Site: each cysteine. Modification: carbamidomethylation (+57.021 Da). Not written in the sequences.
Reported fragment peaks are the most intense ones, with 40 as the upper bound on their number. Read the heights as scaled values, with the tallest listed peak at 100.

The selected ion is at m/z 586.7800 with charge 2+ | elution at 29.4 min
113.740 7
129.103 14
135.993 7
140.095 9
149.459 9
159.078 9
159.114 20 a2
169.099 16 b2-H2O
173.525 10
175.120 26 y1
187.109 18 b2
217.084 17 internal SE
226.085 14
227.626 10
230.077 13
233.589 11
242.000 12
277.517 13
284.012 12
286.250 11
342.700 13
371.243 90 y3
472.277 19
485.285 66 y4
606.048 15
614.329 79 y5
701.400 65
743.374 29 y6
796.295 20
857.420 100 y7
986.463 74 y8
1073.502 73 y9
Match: VSENEENPVR
ID confidence: confident
Modified residues: none; Elemental formula: C47H77N15O20; Calculated monoisotopic mass: 1171.5469 Da; Share of listed intensity explained: 68%; Protein match: Sister chromatid cohesion protein PDS5 homolog A (PDS5A, Q29RF7); Protein positions: 1194-1203; Residues whose order the peaks leave open: P8-V9

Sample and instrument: This one is from Homo sapiens. Fragmented by HCD.